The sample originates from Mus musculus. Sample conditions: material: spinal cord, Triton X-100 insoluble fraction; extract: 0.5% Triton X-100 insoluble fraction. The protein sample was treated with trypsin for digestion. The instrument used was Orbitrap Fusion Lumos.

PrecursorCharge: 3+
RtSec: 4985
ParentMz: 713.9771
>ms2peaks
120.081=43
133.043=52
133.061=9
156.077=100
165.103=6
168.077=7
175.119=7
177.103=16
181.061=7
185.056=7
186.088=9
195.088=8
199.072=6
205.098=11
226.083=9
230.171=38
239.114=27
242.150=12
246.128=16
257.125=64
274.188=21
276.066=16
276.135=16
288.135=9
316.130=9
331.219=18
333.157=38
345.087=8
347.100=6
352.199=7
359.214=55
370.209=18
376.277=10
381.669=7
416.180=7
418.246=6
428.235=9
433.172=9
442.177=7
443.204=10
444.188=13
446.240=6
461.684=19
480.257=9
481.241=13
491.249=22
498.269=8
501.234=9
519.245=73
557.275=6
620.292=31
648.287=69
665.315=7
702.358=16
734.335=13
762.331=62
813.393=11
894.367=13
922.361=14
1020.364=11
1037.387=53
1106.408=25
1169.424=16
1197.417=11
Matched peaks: 120.081 Imm-F, 133.043 Imm-C(cam), 156.077 y1, 177.103 internal GF-CO, 186.088 internal QG, 205.098 internal GF, 230.171 tag ion, 239.114 y2-H2O, 242.150 internal LQ, 257.125 y2, 276.066 internal C[Carbamidomethyl]D, 276.135 internal FQ, 331.219 a1, 333.157 internal QGF, 352.199 y3-H2O, 359.214 b1, 370.209 y3, 446.240 internal LQGF, 480.257 y4-H2O, 481.241 y4-NH3, 491.249 a2, 498.269 y4, 501.234 b2-H2O, 519.245 b2, 620.292 a3, 648.287 b3, 702.358 y6, 734.335 a4, 762.331 b4, 813.393 y7-NH3, 894.367 a5, 922.361 b5, 1020.364 b6-NH3, 1037.387 b6, 1169.424 a7, 1197.417 b7
ID: [TMT6plex]-EC[Carbamidomethyl]ENC[Carbamidomethyl]DC[Carbamidomethyl]LQGFQLTH
Reliability: high, 99%
Chemical formula: C84[13C]4H135N24[15N]O31S3 | Theoretical neutral mass: 2138.9023 Da | Precursor mass error: +3.4 ppm | Source protein: Tubulin beta-3 chain (Tubb3, Q9ERD7) | Organism: Mus musculus | Measured neutral mass: 2138.909 Da | Cleavage: one end was not made by the enzyme | Order not fixed by the main ion series: L8-Q9, G10-F11